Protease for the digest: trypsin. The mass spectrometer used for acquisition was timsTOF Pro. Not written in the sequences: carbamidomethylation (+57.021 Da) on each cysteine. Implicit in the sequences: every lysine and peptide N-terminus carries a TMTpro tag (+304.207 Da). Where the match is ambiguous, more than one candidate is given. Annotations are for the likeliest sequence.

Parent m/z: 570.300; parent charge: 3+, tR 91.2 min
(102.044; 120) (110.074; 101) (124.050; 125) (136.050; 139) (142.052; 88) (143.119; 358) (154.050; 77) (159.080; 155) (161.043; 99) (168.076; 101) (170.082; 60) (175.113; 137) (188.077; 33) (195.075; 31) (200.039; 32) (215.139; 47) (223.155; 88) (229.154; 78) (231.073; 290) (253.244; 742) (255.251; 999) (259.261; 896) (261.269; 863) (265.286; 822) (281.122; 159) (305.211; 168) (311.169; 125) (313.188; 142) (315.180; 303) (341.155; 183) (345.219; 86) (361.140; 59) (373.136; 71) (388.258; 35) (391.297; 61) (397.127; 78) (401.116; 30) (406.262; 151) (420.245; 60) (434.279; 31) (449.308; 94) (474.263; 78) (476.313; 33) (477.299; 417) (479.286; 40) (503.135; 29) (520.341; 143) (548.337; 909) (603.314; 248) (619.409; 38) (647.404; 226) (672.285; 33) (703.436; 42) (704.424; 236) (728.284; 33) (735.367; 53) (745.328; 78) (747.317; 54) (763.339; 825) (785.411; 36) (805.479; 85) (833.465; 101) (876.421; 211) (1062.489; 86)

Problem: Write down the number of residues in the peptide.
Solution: It contains 13 residues.

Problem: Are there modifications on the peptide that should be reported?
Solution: The answer is no.

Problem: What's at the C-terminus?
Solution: R, arginine.

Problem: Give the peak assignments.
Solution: 345.219 y3, 474.263 y4, 603.314 y5, 763.339 y6, 876.421 y7, 1062.489 y9, 406.262 b1, 477.299 b2, 548.337 b3, 647.404 b4, 704.424 b5, 833.465 b6, 745.328 y6-H2O, 449.308 a2, 520.341 a3, 619.409 a4

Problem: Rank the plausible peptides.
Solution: TAAVGEICEEGLR
Assignment confidence: 0.99

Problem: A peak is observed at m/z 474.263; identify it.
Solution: At m/z 474.263: y4, corresponding to the last 4 residues (EGLR), charge 1+.

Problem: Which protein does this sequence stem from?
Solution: tRNA (guanine(26)-N(2))-dimethyltransferase (H671_3g9520, A0A061IFK6), residues 106 to 118; it is shared, with other genes numbering 1.

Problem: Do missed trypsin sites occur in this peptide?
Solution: Count: 0.